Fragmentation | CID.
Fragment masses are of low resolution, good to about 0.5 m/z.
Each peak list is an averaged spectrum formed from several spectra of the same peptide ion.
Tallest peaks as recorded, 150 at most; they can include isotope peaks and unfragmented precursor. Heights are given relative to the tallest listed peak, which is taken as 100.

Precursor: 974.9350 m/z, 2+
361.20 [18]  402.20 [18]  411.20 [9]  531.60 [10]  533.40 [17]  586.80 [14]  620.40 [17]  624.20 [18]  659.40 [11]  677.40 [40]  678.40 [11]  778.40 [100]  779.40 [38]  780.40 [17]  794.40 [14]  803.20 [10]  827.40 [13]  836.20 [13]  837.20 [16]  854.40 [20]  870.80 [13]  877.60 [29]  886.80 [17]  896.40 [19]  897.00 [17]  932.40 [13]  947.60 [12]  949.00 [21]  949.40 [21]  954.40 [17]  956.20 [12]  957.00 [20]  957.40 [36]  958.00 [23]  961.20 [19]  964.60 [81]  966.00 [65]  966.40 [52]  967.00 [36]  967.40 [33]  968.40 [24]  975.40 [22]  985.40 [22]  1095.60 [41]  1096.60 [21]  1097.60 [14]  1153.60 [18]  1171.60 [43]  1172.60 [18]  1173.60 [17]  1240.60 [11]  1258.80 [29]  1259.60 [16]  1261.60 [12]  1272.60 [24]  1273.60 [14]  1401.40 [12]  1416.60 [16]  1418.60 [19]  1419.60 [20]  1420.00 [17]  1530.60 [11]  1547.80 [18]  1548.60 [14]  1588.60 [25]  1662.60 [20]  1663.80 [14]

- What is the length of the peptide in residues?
  Its length is 18 residues.

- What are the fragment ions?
  361.20 y3 | 533.40 y5 | 620.40 y6 | 677.40 y7 | 778.40 y8 | 877.60 y9 | 964.60 y10 | 1095.60 y11 | 1258.80 y12 | 1418.60 y13 | 1547.80 y14 | 1662.60 y15 | 402.20 b4 | 854.40 b7 | 985.40 b8 | 1171.60 b10 | 1272.60 b11 | 1416.60 b13 | 1588.60 b15 | 659.40 y7-H2O | 947.60 y10-NH3 | 1240.60 y12-H2O | 837.20 b7-NH3 | 1153.60 b10-H2O | 957.40 a8 | 966.00 parent-H2O 2+ | 678.40 y7 iso1 | 779.40 y8 iso1 | 1096.60 y11 iso1 | 1172.60 b10 iso1 | 1273.60 b11 iso1 | 1419.60 y13 iso1

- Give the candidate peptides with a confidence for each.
  #1 GTKDEC(cam)YMSVTGSGDLTK, probability 0.99